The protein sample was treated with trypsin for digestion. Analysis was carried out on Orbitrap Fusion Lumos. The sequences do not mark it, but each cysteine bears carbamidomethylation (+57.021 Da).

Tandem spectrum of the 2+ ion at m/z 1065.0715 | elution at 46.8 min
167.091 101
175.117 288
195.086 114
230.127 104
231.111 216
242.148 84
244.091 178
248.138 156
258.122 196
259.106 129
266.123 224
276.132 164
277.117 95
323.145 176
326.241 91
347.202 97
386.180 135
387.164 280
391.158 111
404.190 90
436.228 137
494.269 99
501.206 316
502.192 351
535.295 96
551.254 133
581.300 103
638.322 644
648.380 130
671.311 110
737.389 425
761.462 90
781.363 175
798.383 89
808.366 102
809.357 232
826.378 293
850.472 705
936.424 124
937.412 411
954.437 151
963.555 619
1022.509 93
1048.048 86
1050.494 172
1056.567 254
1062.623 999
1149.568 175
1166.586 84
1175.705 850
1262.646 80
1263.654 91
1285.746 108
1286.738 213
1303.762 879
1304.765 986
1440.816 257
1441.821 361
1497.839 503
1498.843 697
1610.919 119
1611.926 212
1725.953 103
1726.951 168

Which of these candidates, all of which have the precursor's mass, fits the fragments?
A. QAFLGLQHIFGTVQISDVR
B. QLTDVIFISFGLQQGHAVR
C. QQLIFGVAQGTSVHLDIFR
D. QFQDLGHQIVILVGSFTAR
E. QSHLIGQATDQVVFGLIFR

Option D. Matched b and y ions stand at 1 for A, 2 for B, 1 for C, 20 for D and 1 for E.

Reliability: confident
Assigned peaks: 175.117 (y1+), 347.202 (y3+), 494.269 (y4+), 581.300 (y5+), 638.322 (y6+), 737.389 (y7+), 850.472 (y8+), 963.555 (y9+), 1062.623 (y10+), 1175.705 (y11+), 1303.762 (y12+), 1440.816 (y13+), 1497.839 (y14+), 1610.919 (y15+), 1725.953 (y16+), 276.132 (b2+), 404.190 (b3+), 826.378 (b7+), 954.437 (b8+), 1166.586 (b10+), 1285.746 (y12-H2O+), 1286.738 (y12-NH3+), 258.122 (b2-H2O+), 259.106 (b2-NH3+), 386.180 (b3-H2O+), 387.164 (b3-NH3+), 501.206 (b4-H2O+), 502.192 (b4-NH3+), 671.311 (b6-H2O+), 808.366 (b7-H2O+), 809.357 (b7-NH3+), 936.424 (b8-H2O+), 937.412 (b8-NH3+), 1050.494 (b9-NH3+), 1149.568 (b10-NH3+), 1262.646 (b11-NH3+), 248.138 (a2+), 798.383 (a7+), 1056.567 (precursor-NH3++), 167.091 (int. GH-CO), 195.086 (int. GH), 242.148 (int. QI), 244.091 (int. QD), 266.123 (int. HQ), 323.145 (int. GHQ), 326.241 (int. IVI), 391.158 (int. FQD), 436.228 (int. LGHQ), 1263.654 (b11-NH3+ 13C), 1304.765 (y12+ 13C), 1441.821 (y13+ 13C), 1498.843 (y14+ 13C), 1611.926 (y15+ 13C), 1726.951 (y16+ 13C)